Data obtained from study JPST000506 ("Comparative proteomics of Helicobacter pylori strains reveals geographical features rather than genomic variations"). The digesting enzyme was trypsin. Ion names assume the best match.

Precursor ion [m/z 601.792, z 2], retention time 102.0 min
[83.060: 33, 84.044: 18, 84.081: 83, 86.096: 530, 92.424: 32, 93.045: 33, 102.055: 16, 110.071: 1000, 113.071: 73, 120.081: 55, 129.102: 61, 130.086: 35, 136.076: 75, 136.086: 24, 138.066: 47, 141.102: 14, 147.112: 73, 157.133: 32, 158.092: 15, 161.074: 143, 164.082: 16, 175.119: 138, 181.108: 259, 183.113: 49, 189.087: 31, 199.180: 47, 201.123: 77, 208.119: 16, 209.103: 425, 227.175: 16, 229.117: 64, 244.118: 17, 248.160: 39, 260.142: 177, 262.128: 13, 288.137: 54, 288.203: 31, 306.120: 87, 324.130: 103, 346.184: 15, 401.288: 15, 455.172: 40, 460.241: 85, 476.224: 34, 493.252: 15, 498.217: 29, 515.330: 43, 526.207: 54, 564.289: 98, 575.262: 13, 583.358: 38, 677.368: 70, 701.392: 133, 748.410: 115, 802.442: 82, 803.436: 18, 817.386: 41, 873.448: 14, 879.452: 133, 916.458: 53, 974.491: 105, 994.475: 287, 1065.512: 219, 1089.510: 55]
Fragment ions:
  110.07 H immonium
  86.10 L/I immonium
  209.10 b2
  994.48 y9
  181.11 a2
  1065.51 y10
  175.12 y1
  879.45 y8
  748.41 y7
  324.13 b3
  564.29 y5
  306.12 b3-H2O
  677.37 y6
  120.08 F immonium
  526.21 b5
  455.17 b4
  476.22 y4-NH3
  346.18 y3
  493.25 y4
  158.09 y1-NH3
Top candidate: HADMAIAFGNR [firm, 99%]
Modified residues: none
Formula: C51H79N17O15S
Monoisotopic mass: 1201.5662 Da
Matched intensity: 63%
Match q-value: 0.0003
Protein match: 4-hydroxy-3-methylbut-2-en-1-yl diphosphate synthase (flavodoxin) (ispG, O25342)
Protein positions: 309-319
Protein's organism: Helicobacter pylori